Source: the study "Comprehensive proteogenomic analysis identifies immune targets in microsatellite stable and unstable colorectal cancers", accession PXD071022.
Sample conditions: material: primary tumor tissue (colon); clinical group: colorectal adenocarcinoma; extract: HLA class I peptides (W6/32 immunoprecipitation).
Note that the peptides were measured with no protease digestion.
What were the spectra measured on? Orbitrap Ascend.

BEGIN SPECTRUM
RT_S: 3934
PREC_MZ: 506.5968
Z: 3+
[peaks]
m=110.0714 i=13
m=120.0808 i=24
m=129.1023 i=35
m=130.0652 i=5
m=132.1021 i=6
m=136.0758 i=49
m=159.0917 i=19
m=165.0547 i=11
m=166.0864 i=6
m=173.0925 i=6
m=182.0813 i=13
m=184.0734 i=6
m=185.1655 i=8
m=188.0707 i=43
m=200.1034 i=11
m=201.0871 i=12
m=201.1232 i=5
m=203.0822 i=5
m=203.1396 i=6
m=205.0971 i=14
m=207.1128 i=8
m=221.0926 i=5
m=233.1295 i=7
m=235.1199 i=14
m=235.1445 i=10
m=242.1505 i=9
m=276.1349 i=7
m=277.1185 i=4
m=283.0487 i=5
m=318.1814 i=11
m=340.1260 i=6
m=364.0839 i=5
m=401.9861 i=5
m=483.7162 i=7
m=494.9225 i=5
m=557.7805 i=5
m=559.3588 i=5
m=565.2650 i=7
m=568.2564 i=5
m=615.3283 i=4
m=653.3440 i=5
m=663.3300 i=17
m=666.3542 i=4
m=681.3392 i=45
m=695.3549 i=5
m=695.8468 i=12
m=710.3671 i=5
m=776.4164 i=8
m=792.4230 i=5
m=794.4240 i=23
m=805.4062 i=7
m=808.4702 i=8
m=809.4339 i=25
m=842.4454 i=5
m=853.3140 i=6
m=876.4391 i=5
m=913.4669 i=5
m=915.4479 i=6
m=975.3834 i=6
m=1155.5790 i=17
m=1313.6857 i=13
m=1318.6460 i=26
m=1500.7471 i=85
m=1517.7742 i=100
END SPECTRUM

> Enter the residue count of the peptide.
The peptide has 12 residues.

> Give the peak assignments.
205.0971,y1
318.1814,y2
559.3588,y4
1155.5790,y9
1318.6460,y10
565.2650,b5
1313.6857,b11
1517.7742,precursor
110.0714,immonium H
136.0758,immonium Y
159.0917,immonium W

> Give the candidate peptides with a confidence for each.
KAYSDQEHIKLW
Est. probability: 99%
Not ruled out: none in contention

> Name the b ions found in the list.
b5 and b11.

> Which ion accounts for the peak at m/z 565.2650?
The annotation at m/z 565.2650 is b5, which stands for the first 5 residues (KAYSD), charge 1+.

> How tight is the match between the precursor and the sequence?
The m/z calculates to 506.5964, so the error is +0.8 ppm.

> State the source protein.
Chromodomain-helicase-DNA-binding protein 2 (CHD2, O14647), residues 1518 to 1529.